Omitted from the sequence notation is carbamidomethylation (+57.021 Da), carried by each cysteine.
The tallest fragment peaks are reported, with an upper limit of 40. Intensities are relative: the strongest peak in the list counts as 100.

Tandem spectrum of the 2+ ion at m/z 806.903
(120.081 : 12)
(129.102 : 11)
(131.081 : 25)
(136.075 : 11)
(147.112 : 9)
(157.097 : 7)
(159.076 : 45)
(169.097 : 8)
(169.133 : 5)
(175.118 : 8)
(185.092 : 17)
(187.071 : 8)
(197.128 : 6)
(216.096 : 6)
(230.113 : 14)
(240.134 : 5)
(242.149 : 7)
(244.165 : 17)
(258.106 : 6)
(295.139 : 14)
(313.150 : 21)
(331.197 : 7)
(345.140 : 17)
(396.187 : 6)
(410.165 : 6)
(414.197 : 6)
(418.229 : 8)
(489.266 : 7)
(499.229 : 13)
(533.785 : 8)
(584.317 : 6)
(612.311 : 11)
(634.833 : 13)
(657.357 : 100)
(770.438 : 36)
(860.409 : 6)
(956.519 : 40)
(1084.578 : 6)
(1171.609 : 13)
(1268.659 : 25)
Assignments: 147.112 -> y1, 244.165 -> y2, 331.197 -> y3, 418.229 -> y4, 489.266 -> y5, 657.357 -> y7, 770.438 -> y8, 956.519 -> y9, 1084.578 -> y10, 1171.609 -> y11, 1268.659 -> y12, 634.833 -> y12^2, 159.076 -> b2, 230.113 -> b3, 345.140 -> b4, 129.102 -> y1-18, 533.785 -> y10-18^2, 131.081 -> a2, 157.097 -> internal PS-28, 169.097 -> internal PA, 185.092 -> internal PS, 187.071 -> internal AD, 216.096 -> internal SQ, 240.134 -> internal PAA, 258.106 -> internal AAD, 295.139 -> internal PSQ-18, 313.150 -> internal PSQ, 414.197 -> internal PAASS, 499.229 -> internal PSQW, 612.311 -> internal PSQWL
Candidate sequences:
#1 SAADPSQWLPAASSPK: very strong
Mods: none
Calculated mass: 1611.7893 Da
Explained intensity: 88%
Cleavages seen: 13 of 15

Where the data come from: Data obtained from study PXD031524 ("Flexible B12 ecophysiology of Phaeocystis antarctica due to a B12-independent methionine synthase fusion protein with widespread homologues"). Sample organism: Phaeocystis antarctica. Proteolysis: trypsin. The data come from Q Exactive.